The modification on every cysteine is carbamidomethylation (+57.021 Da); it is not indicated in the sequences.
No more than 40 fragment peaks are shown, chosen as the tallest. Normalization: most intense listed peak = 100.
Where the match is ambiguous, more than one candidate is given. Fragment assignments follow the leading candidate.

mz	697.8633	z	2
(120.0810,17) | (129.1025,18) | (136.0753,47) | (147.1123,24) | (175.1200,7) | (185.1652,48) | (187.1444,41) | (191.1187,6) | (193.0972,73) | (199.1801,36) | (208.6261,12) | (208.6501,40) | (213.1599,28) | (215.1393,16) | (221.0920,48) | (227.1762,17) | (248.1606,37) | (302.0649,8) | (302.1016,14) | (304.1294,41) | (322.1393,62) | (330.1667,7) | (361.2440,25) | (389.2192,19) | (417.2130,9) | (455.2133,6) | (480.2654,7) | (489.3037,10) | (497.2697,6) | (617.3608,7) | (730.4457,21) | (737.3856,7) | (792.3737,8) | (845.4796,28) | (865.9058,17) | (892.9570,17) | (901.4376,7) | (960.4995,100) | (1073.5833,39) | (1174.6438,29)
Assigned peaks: 147.1123 (y1 +K) | 248.1606 (y2 +T) | 361.2440 (y3 +I) | 489.3037 (y4 +Q) | 617.3608 (y5 +Q) | 730.4457 (y6 +L) | 845.4796 (y7 +D) | 960.4995 (y8 +D) | 1073.5833 (y9 +L) | 221.0920 (b2 +GY) | 322.1393 (b3 +T) | 129.1025 (y1-H2O) | 304.1294 (b3-H2O) | 417.2130 (b4-H2O) | 193.0972 (a2) | 187.1444 (TL-CO internal) | 215.1393 (TL internal) | 330.1667 (TLD internal) | 136.0753 (imm. Y)
Best match: GYTLDDLQQITK
How sure: almost certain, 99%
PTMs: none
Molecular formula: C61H99N15O22
Calculated mass: 1393.7089 Da
Share of listed intensity explained: 65%
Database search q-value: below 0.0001
Order not shown by the fragments: G1-Y2

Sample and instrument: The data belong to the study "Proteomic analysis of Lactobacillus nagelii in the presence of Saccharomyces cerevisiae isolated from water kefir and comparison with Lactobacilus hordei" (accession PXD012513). Cultures TCA-precipitated, acetone washed, urea lysis with glass-bead disruption, DTT reduction, chloroacetamide alkylation, trypsin digestion, C18 desalting; nanoLC C18 120 min gradient on Q Exactive HF, data-dependent HCD, label-free. The proteins were cleaved with trypsin. Mass spectrometer: Q Exactive HF. Fragmentation method: HCD.